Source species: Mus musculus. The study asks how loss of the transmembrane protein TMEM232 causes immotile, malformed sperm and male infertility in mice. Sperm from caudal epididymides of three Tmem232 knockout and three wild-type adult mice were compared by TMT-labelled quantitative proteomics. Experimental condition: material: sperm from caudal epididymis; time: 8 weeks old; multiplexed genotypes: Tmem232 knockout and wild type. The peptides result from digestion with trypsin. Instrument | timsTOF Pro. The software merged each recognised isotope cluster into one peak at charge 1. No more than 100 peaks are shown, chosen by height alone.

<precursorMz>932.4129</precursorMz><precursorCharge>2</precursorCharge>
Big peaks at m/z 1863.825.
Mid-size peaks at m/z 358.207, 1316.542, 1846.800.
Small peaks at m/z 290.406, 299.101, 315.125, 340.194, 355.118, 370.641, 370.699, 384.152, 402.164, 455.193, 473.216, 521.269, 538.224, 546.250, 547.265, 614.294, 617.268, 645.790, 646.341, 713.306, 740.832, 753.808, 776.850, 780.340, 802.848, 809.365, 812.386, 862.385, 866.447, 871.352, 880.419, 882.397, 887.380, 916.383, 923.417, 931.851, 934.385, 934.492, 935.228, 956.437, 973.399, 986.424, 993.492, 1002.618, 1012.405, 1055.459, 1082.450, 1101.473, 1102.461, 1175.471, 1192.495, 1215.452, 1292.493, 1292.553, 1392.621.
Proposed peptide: NEASATHC(cam)IAC(cam)QYPNK 90%
Mods: carbamidomethylation on C8 and carbamidomethylation on C11 | Theoretical neutral mass: 1862.8040 Da | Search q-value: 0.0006 | Species: Mus musculus | Measured neutral mass: 1862.811 Da
Assigned peaks:
- 315.13: b3
- 358.21: y3
- 384.15: b4-H2O
- 402.16: b4
- 455.19: b5-H2O
- 521.27: y4
- 645.79: y10²⁺
- 753.81: b13²⁺
- 809.37: y6
- 871.35: b8
- 923.42: parent-H2O²⁺
- 993.49: y8
- 1055.46: b10
- 1863.83: parent